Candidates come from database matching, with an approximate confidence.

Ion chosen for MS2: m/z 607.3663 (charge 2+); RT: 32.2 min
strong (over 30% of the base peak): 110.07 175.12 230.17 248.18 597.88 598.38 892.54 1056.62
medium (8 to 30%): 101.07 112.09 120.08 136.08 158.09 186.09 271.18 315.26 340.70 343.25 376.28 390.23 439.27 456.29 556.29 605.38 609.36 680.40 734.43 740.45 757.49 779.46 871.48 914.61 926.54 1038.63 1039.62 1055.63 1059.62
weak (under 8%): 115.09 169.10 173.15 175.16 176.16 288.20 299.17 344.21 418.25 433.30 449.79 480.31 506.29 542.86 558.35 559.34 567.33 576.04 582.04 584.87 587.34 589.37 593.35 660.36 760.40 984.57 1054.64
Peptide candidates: {"(tmt)-LHEAVFLR": "99%"}
Molecular formula: C54[13C]4H93N14[15N]O13; Calculated monoisotopic mass: 1212.7182 Da; Explained intensity: 45%; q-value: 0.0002; Observed mass: 1212.718 Da; Stretches of unproven order: none
Identified fragments:
- whole tag, 230.17
- y1, 175.12
- immonium H, 110.07
- immonium F, 120.08
- y7, 871.48
- b1, 343.25
- b5, 779.46
- b7, 1039.62
- b6, 926.54
- b4(2+), 340.70
- a1, 315.26
- y5, 605.38
- b5(2+), 390.23
- b4, 680.40
- b3, 609.36
- y2-NH3, 271.18
- y6, 734.43
- y1-NH3, 158.09
- immonium R-NH3, 112.09
- y2, 288.20
- b2, 480.31
- y3-NH3, 418.25

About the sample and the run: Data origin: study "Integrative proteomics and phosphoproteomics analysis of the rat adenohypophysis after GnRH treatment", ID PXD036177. Species sampled: Rattus norvegicus. Conditions of this sample: material: adenohypophysis; multiplexed conditions: negative control and GnRH (gonadorelin) treated. Digestion of the proteins employed trypsin. For these measurements the instrument was Q Exactive HF and fragmentation was done by HCD.